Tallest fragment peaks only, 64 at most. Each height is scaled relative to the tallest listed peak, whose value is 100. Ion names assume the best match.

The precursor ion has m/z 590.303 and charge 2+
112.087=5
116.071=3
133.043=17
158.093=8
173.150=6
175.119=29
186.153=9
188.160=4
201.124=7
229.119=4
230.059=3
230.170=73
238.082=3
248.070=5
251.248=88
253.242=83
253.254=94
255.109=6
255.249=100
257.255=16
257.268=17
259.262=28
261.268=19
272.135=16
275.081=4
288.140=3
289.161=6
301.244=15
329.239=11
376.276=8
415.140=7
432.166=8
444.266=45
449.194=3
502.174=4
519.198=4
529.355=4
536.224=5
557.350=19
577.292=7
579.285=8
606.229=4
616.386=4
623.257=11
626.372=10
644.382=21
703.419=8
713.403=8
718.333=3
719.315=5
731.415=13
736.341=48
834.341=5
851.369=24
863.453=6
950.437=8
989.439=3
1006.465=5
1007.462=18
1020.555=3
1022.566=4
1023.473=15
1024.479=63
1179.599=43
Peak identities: y1 at 175.119 | y2 at 289.161 | y3 at 449.194 | y4 at 536.224 | y5 at 623.257 | y6 at 736.341 | y7 at 851.369 | b1 at 329.239 | b2 at 444.266 | b3 at 557.350 | b4 at 644.382 | b5 at 731.415 | y1-NH3 at 158.093 | y2-NH3 at 272.135 | y3-NH3 at 432.166 | y4-NH3 at 519.198 | y5-NH3 at 606.229 | y6-H2O at 718.333 | y6-NH3 at 719.315 | y7-NH3 at 834.341 | b4-H2O at 626.372 | b5-H2O at 713.403 | a1 at 301.244 | a3 at 529.355 | a4 at 616.386 | a5 at 703.419 | p at 1179.599 | immonium R-NH3 at 112.087 | immonium C(cam) at 133.043 | cleaved tag at 230.170
Match: (tmt)-VDISSC(cam)NR - 0.99
Mods: a TMT 6/10/11-plex tag on the N-terminus and carbamidomethylation on C6; Matched intensity: 42%; Source protein: Uncharacterized protein (MGAL_10B076943, A0A8B6DNQ8); Protein positions: 1291-1298; Precursor neutral mass: 1178.591 Da

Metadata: The biological source of the sample is Mytilus galloprovincialis. Conditions of this sample: material: oocytes; multiplexed conditions: seawater control, DMSO 1.5 M, ethylene glycol 1.5 M, each cryoprotectant with flash freezing or monitored slow freezing; fraction: 3. Digest: trypsin. The measurements were made on LTQ Orbitrap Elite.